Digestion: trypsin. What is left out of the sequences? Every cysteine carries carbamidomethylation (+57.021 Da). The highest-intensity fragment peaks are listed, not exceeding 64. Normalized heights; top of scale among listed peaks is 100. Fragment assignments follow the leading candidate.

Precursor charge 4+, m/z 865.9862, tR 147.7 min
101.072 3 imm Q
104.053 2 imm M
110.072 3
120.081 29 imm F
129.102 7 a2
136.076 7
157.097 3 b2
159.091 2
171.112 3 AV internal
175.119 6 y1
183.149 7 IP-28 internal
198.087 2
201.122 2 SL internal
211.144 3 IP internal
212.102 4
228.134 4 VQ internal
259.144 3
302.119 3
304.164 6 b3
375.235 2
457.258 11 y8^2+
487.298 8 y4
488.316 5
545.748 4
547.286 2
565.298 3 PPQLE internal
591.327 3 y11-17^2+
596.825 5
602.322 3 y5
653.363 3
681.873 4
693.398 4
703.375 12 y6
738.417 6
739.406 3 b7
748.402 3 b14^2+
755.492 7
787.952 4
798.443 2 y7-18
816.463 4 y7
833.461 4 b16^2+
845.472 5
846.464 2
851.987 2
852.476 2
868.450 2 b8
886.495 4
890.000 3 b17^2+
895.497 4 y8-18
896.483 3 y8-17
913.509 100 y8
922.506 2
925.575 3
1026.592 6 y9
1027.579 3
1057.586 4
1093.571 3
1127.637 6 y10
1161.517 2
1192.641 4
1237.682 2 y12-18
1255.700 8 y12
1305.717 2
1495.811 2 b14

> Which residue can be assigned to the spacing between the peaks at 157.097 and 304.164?
The gap amounts to 147.067; the matching residue is phenylalanine (F) at residue mass 147.068.

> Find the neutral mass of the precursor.
It is 3459.916 Da, since (m/z − 1.00728) × 4 gives that value.

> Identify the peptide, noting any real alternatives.
- GVFPPQLEKPTMAVIGLVQSLGATIPITDLQAR, 99%